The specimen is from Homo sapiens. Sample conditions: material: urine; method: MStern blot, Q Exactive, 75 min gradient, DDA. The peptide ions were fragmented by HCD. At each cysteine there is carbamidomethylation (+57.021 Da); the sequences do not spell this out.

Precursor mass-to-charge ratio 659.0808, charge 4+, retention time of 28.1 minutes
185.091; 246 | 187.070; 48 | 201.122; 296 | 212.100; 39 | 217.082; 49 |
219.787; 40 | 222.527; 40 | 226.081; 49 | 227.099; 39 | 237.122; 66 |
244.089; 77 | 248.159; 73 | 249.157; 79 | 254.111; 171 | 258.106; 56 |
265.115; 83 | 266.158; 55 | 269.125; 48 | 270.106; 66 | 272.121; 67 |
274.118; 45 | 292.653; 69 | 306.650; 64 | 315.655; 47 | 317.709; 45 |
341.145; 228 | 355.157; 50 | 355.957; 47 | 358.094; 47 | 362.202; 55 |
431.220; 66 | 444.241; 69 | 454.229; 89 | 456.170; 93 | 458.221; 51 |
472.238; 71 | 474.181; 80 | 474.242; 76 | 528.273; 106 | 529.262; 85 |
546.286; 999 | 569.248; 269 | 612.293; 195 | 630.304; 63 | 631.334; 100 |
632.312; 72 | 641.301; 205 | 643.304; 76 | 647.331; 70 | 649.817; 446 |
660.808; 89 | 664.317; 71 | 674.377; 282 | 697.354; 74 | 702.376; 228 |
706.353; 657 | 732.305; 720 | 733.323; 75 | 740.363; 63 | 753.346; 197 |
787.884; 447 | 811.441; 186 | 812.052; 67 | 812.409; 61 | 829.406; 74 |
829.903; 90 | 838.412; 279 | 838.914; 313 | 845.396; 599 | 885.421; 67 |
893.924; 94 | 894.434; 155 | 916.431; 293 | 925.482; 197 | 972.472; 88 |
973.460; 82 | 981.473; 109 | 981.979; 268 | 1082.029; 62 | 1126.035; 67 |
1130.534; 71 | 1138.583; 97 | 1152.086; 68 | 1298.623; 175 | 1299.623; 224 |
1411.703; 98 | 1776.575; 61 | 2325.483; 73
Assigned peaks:
* 185.09 = int(PS)
* 201.12 = b2
* 237.12 = int(TY-CO)
* 248.16 = y2
* 254.11 = int(PSS-H2O)
* 265.12 = int(TY)
* 266.16 = int(HK)
* 272.12 = int(PSS)
* 274.12 = int(IC)
* 362.20 = y3
* 431.22 = y4-H2O
* 444.24 = a5
* 454.23 = b5-H2O
* 472.24 = b5
* 528.27 = y5-H2O
* 529.26 = y5-NH3
* 546.29 = y5
* 641.30 = y11-NH3 2+
* 649.82 = y11 2+
* 674.38 = y6
* 697.35 = y12-H2O 2+
* 706.35 = y12 2+
* 787.88 = y13 2+
* 811.44 = y7
* 812.41 = b9-H2O
* 829.41 = y14-H2O 2+
* 829.90 = y14-NH3 2+
* 838.41 = y14 2+
* 838.91 = y14 2+ 13C
* 893.92 = y15-NH3 2+
* 925.48 = y8
* 972.47 = y17-H2O 2+
* 981.47 = y17 2+
* 1138.58 = y10
* 1298.62 = y11
* 1299.62 = y11 13C
* 1411.70 = y12
Top hit: TVPSSSLGTQTYICNVNHKPSNTK (prob. 99%)
Modifications: only the fixed ones
Monoisotopic mass: 2632.2915 Da
Precursor error: +1.0 ppm
Explained intensity: 54%
Bonds covered: 14 of 23
Measured neutral mass: 2632.294 Da
Order not shown by the fragments: T1-V2, P3-S5, S6-L7, G8-Q10, N15-V16, P20-S21, T23-K24